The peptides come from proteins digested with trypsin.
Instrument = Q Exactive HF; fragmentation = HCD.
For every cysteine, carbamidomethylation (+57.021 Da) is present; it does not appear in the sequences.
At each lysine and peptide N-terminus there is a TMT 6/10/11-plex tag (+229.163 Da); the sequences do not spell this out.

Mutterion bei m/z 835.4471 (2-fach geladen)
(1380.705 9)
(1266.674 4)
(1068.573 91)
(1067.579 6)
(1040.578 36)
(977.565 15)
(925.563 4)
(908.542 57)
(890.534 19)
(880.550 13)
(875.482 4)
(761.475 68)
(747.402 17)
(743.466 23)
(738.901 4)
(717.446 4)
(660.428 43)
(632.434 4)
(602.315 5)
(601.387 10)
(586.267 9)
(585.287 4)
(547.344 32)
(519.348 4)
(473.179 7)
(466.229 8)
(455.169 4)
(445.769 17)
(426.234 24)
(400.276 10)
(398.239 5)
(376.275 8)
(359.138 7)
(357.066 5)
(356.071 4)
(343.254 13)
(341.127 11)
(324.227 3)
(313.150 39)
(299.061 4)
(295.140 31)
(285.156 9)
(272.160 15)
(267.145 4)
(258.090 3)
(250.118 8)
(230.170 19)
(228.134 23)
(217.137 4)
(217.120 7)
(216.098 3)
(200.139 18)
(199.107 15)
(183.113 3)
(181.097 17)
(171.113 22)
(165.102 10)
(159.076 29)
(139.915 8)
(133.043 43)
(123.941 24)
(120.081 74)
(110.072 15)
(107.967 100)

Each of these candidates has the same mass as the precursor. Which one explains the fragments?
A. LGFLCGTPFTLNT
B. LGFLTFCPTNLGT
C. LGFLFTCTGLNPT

Best fit: B

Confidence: 99%
What each peak is: 120.081 -> imm. F, 133.043 -> imm. C(cam), 159.076 -> y2-H2O, 171.113 -> int. LG, 181.097 -> int. PT-H2O, 199.107 -> int. PT, 200.139 -> int. NL-CO, 216.098 -> int. TN, 228.134 -> int. NL, 230.170 -> whole tag, 258.090 -> int. CP, 272.160 -> y3-H2O, 285.156 -> int. NLG, 295.140 -> int. PTN-H2O, 313.150 -> int. PTN, 341.127 -> int. CPT-H2O, 343.254 -> b1, 359.138 -> int. CPT, 400.276 -> b2, 426.234 -> int. PTNL, 473.179 -> int. CPTN, 519.348 -> a3, 547.344 -> b3, 585.287 -> y6-NH3, 602.315 -> y6, 632.434 -> a4, 660.428 -> b4, 743.466 -> b5-H2O, 761.475 -> b5, 880.550 -> a6, 890.534 -> b6-H2O, 908.542 -> b6, 1040.578 -> a7, 1068.573 -> b7, 1266.674 -> b9, 1380.705 -> b10